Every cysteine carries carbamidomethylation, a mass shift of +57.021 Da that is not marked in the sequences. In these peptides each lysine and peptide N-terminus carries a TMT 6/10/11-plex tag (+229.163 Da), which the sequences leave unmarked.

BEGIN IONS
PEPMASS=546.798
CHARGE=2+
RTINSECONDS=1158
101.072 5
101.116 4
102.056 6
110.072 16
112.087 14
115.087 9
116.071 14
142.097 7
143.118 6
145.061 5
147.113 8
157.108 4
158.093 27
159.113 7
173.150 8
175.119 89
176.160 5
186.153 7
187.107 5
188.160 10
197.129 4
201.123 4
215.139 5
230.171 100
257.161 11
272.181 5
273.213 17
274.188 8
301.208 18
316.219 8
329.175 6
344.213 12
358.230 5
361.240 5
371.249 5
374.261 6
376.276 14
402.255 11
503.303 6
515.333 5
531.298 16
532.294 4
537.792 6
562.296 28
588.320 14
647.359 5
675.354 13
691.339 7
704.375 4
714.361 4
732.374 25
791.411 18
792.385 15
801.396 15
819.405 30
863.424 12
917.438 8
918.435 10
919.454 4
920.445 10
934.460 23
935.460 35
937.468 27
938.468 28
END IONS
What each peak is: 175.119: y1+, 274.188: y2+, 562.296: y6+, 691.339: y7+, 792.385: y8+, 301.208: b1+, 402.255: b2+, 531.298: b3+, 588.320: b4+, 675.354: b5+, 732.374: b6+, 819.405: b7+, 157.108: y1-H2O+, 158.093: y1-NH3+, 257.161: y2-NH3+, 714.361: b6-H2O+, 801.396: b7-H2O+, 273.213: a1+, 374.261: a2+, 503.303: a3+, 647.359: a5+, 704.375: a6+, 791.411: a7+, 537.792: prec-H2O++, 145.061: int. GS, 159.113: int. SV-CO, 187.107: int. SV, 102.056: imm. E, 112.087: imm. R-NH3, 230.171: whole tag
Candidate sequences:
1. ATEGSGSVR | secure, 99%
Mods: only the fixed ones
Chemical formula: C41[13C]4H78N13[15N]O17
Share of listed intensity explained: 61%
Protein's organism: Mus musculus
Precursor neutral mass: 1091.581 Da

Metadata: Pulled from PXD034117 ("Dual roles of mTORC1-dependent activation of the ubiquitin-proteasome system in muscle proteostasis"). The sample derives from Mus musculus. The sample: material: skeletal muscle. Digestion of the proteins employed trypsin. Instrument used: Q Exactive HF.